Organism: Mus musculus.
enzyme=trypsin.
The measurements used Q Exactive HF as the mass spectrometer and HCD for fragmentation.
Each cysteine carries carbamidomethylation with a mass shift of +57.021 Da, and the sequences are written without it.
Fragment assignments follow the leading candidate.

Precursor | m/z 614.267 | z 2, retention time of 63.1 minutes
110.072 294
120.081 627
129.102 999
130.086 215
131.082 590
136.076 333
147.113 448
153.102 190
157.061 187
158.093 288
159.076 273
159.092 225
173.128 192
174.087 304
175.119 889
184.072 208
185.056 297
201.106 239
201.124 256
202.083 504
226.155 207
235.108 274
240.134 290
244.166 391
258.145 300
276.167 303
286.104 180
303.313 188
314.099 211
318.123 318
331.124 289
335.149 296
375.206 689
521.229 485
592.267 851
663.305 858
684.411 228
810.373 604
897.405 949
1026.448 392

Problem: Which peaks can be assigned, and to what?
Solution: 175.119 [y1 +R]; 335.149 [y2 +C]; 521.229 [y3 +W]; 592.267 [y4 +A]; 663.305 [y5 +A]; 810.373 [y6 +F]; 897.405 [y7 +S]; 1026.448 [y8 +E]; 202.083 [b2 +NS]; 331.124 [b3 +E]; 158.093 [y1-NH3]; 318.123 [y2-NH3]; 184.072 [b2-H2O]; 185.056 [b2-NH3]; 314.099 [b3-NH3]; 174.087 [a2]; 235.108 [int(SF)]; 120.081 [imm F]; 159.092 [imm W]

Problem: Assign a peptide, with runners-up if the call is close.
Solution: NSESFAAWCR
Probability correct: 99%

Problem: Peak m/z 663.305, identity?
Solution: m/z 663.305 is identified as y5, representing the last 5 residues (AAWCR), charge 1+.

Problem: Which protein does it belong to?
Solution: Protein LRATD1 (Lratd1, Q9D650), residues 211 to 220; number of other genes with the same peptide: 1.

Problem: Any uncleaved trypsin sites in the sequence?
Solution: No, none.

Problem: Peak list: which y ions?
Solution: y1, y2, y3, y4, y5, y6, y7 and y8.